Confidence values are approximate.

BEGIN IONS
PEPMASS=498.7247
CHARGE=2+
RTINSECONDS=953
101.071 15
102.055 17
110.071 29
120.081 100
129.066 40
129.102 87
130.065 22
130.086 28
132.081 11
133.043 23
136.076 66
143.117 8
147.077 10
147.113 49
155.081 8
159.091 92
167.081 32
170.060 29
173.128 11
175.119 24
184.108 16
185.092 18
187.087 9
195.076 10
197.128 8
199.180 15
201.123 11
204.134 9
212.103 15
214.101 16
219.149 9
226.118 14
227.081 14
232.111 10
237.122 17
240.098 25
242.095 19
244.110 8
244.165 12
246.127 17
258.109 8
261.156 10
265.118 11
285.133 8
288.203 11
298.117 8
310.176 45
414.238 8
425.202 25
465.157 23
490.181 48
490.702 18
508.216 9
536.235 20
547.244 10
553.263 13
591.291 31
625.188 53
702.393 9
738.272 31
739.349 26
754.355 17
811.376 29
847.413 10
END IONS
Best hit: EQWQDYK, fairly confident, 95%
Error: -0.0 ppm
Measured neutral mass: 995.435 Da
Residues the ladder does not order: E1-Q2
Peaks accounted for:
mz,ion
159.091,imm. W
129.102,y1-H2O
136.076,imm. Y
147.113,y1
310.176,y2
130.086,y1-NH3
739.349,y5
425.202,y3
240.098,b2-H2O
536.235,y4-NH3
102.055,a1
101.071,imm. Q
553.263,y4
258.109,b2

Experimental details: The sample was obtained from Arabidopsis thaliana. Sample conditions: material: anthers; time: flower stage 12-15; genotype: QQS overexpression (35S:QQS-GFP); extract: anti-GFP immunoprecipitation. Proteins were cut into peptides with trypsin. Setup: LTQ, HCD.